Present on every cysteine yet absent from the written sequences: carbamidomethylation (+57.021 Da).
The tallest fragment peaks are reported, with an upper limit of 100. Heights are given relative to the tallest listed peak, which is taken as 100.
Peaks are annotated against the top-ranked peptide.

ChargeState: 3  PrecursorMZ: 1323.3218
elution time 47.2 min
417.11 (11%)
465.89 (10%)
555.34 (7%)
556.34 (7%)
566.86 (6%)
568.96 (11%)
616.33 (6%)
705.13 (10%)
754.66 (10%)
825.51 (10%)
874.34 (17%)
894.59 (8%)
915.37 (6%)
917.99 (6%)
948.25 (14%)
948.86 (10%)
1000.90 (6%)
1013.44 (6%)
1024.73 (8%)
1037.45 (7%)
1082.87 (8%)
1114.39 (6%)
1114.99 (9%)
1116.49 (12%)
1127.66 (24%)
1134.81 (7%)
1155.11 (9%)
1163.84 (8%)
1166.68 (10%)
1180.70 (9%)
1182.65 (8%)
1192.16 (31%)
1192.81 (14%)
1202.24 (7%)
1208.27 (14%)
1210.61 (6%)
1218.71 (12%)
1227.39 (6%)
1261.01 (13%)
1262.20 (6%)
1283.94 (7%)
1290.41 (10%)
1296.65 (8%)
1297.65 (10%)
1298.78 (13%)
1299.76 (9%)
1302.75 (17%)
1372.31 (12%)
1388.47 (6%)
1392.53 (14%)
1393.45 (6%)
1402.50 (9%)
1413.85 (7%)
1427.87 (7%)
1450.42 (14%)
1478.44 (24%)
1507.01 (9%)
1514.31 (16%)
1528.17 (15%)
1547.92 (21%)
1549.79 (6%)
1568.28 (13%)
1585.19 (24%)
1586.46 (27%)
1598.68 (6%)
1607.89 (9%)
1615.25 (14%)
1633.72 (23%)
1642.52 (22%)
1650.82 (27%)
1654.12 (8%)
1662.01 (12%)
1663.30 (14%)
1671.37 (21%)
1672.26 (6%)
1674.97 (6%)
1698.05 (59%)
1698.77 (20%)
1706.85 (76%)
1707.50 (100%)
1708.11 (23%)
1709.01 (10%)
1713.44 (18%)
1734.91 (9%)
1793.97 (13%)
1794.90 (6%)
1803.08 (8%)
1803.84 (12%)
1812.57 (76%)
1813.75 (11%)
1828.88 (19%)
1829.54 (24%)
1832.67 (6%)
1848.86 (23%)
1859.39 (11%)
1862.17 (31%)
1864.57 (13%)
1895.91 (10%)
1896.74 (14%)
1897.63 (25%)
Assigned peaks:
1013.44  y(11)
1388.47  y(16)
948.25  y(20)^2
1163.84  y(24)^2
1192.16  y(25)^2
1227.39  y(26)^2
1283.94  y(27)^2
1114.39  b(10)
1514.31  b(14)
1642.52  b(16)
1713.44  b(17)
1210.61  b(23)^2
1290.41  b(24)^2
1392.53  b(26)^2
1478.44  b(29)^2
1607.89  b(32)^2
1671.37  b(34)^2
1707.50  b(35)^2
1812.57  b(37)^2
1862.17  b(38)^2
1897.63  b(39)^2
1598.68  b(32)-H2O^2
1698.05  b(35)-H2O^2
1803.08  b(37)-H2O^2
1127.66  y(23)^2 or y(13)
1547.92  y(32)^2 or b(31)-H2O^2
Matches:
1. KAAEESEQQISEALAGADMIFVTCGM(+15.99)GGGTGTGAAPIVAR	55%
2. KAAEESEQQISEALAGADM(+15.99)IFVTCGMGGGTGTGAAPIVAR	35%
The fragments leave the site open.
Precursor neutral mass: 3966.944 Da

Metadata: The biological material was derived from Trichococcus patagoniensis. Digestion of the proteins employed trypsin. For these measurements the instrument was LTQ Orbitrap and fragmentation was done by CID. Fragment masses are of low resolution, good to about 0.5 m/z.